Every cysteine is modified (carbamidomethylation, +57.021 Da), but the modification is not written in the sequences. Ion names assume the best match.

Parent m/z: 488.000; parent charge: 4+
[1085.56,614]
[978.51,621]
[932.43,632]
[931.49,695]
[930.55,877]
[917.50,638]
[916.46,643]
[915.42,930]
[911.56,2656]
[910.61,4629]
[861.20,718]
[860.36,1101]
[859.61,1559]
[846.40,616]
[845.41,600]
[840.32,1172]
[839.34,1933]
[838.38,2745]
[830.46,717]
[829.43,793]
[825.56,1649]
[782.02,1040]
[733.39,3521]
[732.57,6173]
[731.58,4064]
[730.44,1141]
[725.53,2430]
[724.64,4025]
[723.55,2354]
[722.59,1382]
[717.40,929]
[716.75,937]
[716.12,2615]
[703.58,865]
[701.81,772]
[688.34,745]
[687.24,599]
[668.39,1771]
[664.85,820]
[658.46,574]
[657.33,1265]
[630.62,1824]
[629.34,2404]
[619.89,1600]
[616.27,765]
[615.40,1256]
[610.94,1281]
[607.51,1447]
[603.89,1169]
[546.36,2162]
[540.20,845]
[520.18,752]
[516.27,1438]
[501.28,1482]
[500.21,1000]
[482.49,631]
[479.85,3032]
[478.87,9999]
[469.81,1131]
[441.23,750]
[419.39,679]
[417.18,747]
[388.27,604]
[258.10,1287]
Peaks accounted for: y10 1085.56 | z4 388.27 | z5 +L 501.28 | z6 +N 615.40 | z7 +D 730.44 | z8 +E 859.61 | z11^2 +HPL 603.89 | z13^2 +HS 716.12 | c4 520.18 | c5 +H 657.33 | c8 +SHP 978.51 | c9^2 +L 546.36 | c10^2 +E 610.94 | c11^2 +D 668.39 | c13^2 +NL 782.02 | c14^2 +S 825.56 | y5-NH3 500.21 | c16^2 or z16^2 910.61
Likeliest peptide: IEPYHSHPLEDNLSLGK, confident
Formula: C87H133N23O28; Calculated mass: 1947.9690 Da; Bonds covered: 11 of 16; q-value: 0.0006; From protein: ARS-binding factor 1 (ABF1, P14164); Organism: Saccharomyces cerevisiae; Stretches of unproven order: I1-Y4, L15-K17

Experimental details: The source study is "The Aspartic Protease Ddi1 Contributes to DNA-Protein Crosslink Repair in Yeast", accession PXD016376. Sample: Saccharomyces cerevisiae. Digestion enzyme: trypsin. Fragment spectra were generated by EThcD and measured on Orbitrap Fusion. Fragment tolerance: 0.5 m/z.